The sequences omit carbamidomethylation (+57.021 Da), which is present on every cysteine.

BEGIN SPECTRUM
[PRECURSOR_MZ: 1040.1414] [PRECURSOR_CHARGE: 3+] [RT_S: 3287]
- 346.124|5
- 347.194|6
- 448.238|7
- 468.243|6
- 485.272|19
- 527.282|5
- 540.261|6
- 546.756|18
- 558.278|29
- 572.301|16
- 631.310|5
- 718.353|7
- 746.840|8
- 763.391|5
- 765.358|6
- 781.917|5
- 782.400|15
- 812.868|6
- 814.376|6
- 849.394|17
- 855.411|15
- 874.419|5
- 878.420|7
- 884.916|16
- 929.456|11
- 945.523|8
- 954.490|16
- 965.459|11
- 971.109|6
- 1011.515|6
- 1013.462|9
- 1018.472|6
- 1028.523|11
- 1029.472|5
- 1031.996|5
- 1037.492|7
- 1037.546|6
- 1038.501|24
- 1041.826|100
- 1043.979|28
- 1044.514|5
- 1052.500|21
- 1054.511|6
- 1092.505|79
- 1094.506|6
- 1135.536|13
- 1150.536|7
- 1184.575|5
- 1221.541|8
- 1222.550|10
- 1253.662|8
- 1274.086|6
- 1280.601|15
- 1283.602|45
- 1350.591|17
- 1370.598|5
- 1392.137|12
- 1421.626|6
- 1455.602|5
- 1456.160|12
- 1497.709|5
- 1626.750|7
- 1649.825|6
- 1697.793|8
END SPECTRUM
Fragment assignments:
* 765.36 = y7
* 1092.51 = y10
* 546.76 = y10++
* 1221.54 = y11
* 1350.59 = y12
* 1421.63 = y13
* 746.84 = y14++
* 485.27 = b5
* 572.30 = b6
* 855.41 = b9
* 954.49 = b10
* 1497.71 = b15
* 1626.75 = b16
* 1697.79 = b17
* 468.24 = b5-NH3
* 1222.55 = y11 isotope
Best match: SGLNISPDAVADEEVEAAEEPETSEATETK (90%)
Mods: none; Formula: C128H204N32O58; Matched intensity: 30%; Backbone bonds with an ion: 11 of 29; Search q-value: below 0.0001; Residues whose order the peaks leave open: S1-I5, P7-A9, A11-V15, P21-T23, S24-K30

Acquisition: Organism(s): Arabidopsis thaliana. Sample details: extract: IgG bead affinity purification, in-gel tryptic digest. Protease: trypsin. Run on maXis.